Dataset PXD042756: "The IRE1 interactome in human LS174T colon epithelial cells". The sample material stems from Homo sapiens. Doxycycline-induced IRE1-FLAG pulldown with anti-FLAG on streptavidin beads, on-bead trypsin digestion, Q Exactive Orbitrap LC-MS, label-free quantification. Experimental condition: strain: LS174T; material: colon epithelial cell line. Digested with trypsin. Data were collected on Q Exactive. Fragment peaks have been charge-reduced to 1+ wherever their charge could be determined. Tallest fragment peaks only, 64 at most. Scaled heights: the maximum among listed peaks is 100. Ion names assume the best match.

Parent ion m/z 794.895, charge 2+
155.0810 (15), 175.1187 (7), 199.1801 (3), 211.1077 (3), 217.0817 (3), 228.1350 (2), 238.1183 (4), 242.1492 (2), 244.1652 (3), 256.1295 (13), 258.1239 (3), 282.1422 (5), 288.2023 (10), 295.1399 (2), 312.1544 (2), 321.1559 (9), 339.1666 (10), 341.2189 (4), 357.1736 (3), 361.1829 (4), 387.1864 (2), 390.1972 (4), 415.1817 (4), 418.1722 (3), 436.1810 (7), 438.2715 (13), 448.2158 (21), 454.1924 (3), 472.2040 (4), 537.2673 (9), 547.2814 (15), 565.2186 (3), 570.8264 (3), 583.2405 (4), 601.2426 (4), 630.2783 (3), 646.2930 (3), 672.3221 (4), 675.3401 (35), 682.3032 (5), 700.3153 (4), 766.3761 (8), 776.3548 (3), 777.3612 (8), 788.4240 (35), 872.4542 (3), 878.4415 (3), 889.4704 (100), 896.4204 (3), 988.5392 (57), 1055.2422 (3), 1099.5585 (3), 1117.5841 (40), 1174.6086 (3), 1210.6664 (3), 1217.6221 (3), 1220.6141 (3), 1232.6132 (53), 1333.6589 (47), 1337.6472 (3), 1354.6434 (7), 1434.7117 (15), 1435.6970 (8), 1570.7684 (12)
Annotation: 175.1187: y1 | 361.1829: y3 | 448.2158: y4 | 547.2814: y5 | 675.3401: y6 | 788.4240: y7 | 889.4704: y8 | 988.5392: y9 | 1117.5841: y10 | 1232.6132: y11 | 1333.6589: y12 | 1434.7117: y13 | 766.3761: y14(2+) | 155.0810: b2 | 256.1295: b3 | 357.1736: b4 | 472.2040: b5 | 601.2426: b6 | 700.3153: b7 | 872.4542: y8-NH3 | 1099.5585: y10-H2O | 238.1183: b3-H2O | 339.1666: b4-H2O | 454.1924: b5-H2O | 583.2405: b6-H2O | 682.3032: b7-H2O | 228.1350: a3 | 672.3221: a7 | 217.0817: int. TD | 242.1492: int. LQ | 341.2189: int. LQV | 415.1817: int. PTTD
Candidate sequences:
#1 GPTTDEVTLQVSGER, probability 99%
Calculated mass: 1587.7740 Da
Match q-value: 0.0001
From protein: Serine/threonine-protein kinase/endoribonuclease IRE2 (ERN2, Q76MJ5)
Residues: 322-336
Termini: one end was not made by the enzyme
Order not fixed by the main ion series: G13-E14